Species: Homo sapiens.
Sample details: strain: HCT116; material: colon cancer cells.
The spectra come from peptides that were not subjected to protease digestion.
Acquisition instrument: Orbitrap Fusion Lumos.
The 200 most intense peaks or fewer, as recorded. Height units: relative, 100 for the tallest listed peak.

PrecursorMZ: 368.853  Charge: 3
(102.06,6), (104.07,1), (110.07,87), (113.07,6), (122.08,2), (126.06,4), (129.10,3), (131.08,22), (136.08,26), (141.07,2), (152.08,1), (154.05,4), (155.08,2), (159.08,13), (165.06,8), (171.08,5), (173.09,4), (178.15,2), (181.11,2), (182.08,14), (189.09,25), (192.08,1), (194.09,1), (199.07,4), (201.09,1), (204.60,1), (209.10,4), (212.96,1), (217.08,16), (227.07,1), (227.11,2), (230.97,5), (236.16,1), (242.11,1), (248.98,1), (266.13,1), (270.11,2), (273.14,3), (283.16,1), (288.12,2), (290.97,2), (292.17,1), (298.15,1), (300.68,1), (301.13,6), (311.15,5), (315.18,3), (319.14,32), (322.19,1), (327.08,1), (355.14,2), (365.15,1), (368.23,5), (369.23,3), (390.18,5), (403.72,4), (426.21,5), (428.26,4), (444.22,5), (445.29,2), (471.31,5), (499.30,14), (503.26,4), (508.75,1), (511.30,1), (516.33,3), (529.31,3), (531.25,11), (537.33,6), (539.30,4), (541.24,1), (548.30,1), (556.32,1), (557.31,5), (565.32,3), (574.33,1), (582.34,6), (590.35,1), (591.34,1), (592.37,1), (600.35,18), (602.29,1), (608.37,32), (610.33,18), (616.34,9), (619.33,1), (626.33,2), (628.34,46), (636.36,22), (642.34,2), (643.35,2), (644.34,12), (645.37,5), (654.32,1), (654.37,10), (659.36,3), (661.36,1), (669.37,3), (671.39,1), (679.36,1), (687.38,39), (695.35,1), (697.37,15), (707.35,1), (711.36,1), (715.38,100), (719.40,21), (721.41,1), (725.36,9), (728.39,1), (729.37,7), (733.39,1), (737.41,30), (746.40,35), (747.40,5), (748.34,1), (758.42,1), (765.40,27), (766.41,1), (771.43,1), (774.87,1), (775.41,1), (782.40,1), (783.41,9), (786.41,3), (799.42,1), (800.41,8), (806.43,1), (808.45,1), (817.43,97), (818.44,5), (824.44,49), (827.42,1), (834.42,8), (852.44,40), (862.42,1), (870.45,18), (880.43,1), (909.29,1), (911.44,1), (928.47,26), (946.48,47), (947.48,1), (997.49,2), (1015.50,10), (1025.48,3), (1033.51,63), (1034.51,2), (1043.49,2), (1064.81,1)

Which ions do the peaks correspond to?
b(7) 715.38, y(7) 817.43, Imm-H 110.07, y(9) 1033.51, y(8) 946.48, a(7) 687.38, y(6) 746.40, y(2) 319.14, y(8)-H2O 928.47, Imm-Y 136.08, SE-CO internal 189.09, a(2) 131.08, SE internal 217.08, b(7)-H2O 697.37, y(1) 182.08, b(2) 159.08, y(9)-H2O 1015.50, y(7)-NH3 800.41, y(6)-NH3 729.37, y(2)-H2O 301.13, Imm-E 102.06, EASR internal 444.22, y(6) isotope 747.40, y(3) 390.18, y(7) isotope 818.44, y(4) 503.26, AH internal 209.10, SE-H2O internal 199.07, ASRL internal 428.26, EA-CO internal 173.09, y(5) 659.36, b(8) 786.41, ASR internal 315.18, b(3)-H2O 270.11, b(3) 288.12, AH-CO internal 181.11, y(9) isotope 1034.51, y(5)-NH3 642.34, b(2)-H2O 141.07, a(8) 758.42, LAH internal 322.19, y(7)-H2O 799.42, EA internal 201.09, b(6) 602.29, y(6)-H2O 728.39, y(8) isotope 947.48

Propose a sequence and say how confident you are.
ASEASRLAHY (99%)

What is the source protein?
Histone H2B type 3-B (H2BC26, Q8N257), residues 75 to 84; number of other genes with the same peptide: 2.